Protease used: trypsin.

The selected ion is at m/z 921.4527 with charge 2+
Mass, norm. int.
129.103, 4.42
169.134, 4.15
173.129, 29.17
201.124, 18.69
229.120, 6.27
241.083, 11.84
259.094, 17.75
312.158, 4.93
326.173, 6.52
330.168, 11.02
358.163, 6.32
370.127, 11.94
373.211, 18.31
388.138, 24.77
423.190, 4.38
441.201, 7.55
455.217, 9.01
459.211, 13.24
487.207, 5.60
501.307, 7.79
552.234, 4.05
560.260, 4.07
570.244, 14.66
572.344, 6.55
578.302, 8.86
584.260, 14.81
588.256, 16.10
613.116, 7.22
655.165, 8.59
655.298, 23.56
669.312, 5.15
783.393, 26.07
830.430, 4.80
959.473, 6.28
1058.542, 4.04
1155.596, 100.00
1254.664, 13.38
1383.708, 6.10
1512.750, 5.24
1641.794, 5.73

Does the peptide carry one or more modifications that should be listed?
No modifications to list.

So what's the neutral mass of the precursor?
In daltons, 1840.891, from (m/z − 1.00728) × 2.

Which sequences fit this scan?
TVEEEVPVEEEAKPEK
Assignment confidence: 99%

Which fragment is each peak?
mz,ion
1155.596,y10
173.129,a2
388.138,EEE internal
655.298,PVEEEA internal
201.124,b2
373.211,y3
259.094,EE internal
588.256,b5
584.260,PVEEE internal
570.244,b5-18
1254.664,y11
459.211,b4
370.127,EEE-18 internal
241.083,EE-18 internal
330.168,b3
455.217,EEVP internal
578.302,y10(2+)
501.307,y4
441.201,b4-18
572.344,y5
326.173,EVP internal
358.163,VEE internal
959.473,y8
229.120,VE internal
1383.708,y12
1641.794,y14
487.207,VEEE internal
1512.750,y13
669.312,b6-18
312.158,b3-18
830.430,y7
129.103,y1-18
560.260,a5
1058.542,y9

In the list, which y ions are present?
y3, y4, y5, y7, y8, y9, y10, y11, y12, y13 and y14.

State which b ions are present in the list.
b2, b3, b4 and b5.

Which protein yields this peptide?
Heat shock protein 83 (Gp93, Q9VAY2), residues 286 to 301 (shared; other genes: 1).

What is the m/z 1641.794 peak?
The annotation at m/z 1641.794 is y14, which stands for the last 14 residues (EEEVPVEEEAKPEK), charge 1+.